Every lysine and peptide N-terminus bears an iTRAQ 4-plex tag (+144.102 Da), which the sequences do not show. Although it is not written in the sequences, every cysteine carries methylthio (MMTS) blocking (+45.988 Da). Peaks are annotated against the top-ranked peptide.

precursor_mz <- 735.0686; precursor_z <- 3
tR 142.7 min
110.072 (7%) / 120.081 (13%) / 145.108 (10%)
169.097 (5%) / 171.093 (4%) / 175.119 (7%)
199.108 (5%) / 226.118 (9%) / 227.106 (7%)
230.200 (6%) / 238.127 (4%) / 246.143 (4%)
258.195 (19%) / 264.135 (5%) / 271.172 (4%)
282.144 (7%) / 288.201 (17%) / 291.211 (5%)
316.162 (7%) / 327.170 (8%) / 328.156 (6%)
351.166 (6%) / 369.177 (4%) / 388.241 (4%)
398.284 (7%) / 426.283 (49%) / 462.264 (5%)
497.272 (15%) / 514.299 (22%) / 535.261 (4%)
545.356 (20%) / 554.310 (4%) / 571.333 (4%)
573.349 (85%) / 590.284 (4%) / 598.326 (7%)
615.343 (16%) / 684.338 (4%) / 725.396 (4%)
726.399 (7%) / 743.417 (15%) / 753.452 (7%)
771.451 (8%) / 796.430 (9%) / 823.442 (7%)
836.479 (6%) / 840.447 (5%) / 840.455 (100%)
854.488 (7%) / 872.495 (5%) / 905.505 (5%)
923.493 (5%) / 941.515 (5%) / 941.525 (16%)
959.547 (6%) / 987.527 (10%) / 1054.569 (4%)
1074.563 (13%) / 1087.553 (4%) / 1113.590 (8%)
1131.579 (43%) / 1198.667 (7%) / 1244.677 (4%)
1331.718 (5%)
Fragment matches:
120.081 → imm(F)
145.108 → tag ion
169.097 → int. PA
175.119 → y1
199.108 → int. PT
226.118 → int. PQ
230.200 → a1
258.195 → b1
271.172 → y2-17
288.201 → y2
398.284 → a3
426.283 → b3
497.272 → y4-17
514.299 → y4
545.356 → a4
573.349 → b4
598.326 → y5-17
615.343 → y5
725.396 → y6-18
743.417 → y6
753.452 → b6-18
771.451 → b6
823.442 → y7-17
840.455 → y7
854.488 → b7-18
872.495 → b7
941.525 → b8-18
959.547 → b8
987.527 → y8
1074.563 → y9
1113.590 → y10-18
1131.579 → y10
1198.667 → b11-18
1244.677 → y11
1331.718 → y12
Likeliest peptide: LPAFPTTSIGSFPQTPEIR (very strong)
Modifications: only the fixed ones; Precursor mass error: +1.5 ppm; Backbone bonds with an ion: 15 of 18; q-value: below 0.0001; Protein match: 5-methyltetrahydropteroyltriglutamate--homocysteine methyltransferase (metE, B5ELU7); Position in protein: 452-470; Organism: Acidithiobacillus ferrooxidans

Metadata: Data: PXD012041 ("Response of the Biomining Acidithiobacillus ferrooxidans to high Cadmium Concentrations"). The sample is from Acidithiobacillus ferrooxidans ATCC 53993. Digestion was done with trypsin. Spectra from TripleTOF 5600.